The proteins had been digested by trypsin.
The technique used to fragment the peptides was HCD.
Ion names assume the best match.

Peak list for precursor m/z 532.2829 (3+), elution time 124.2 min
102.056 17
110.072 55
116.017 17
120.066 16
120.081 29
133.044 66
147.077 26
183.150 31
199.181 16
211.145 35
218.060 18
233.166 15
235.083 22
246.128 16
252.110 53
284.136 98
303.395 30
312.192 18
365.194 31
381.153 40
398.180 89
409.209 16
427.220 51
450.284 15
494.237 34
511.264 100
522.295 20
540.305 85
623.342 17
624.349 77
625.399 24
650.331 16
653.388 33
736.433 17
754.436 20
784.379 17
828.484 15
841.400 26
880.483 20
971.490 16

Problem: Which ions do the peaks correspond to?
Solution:
147.077  y1 +Q
284.136  y2 +H
398.180  y3 +N
511.264  y4 +I
624.349  y5 +L
784.379  y6 +C[+57.0215]
841.400  y7 +G
211.145  b2 +LP
540.305  b5 +LTD
653.388  b6 +L
754.436  b7 +T
971.490  b9 +GC[+57.0215]
381.153  y3-NH3
494.237  y4-NH3
522.295  b5-H2O
736.433  b7-H2O
183.150  a2
218.060  GC[+57.0215] internal
252.110  NH internal
312.192  PLT internal
365.194  INH internal
427.220  PLTD internal
110.072  H immonium
133.044  C(cam) immonium

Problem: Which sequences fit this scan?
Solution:
  LPLTDLTGC[+57.0215]LINHQ, 99%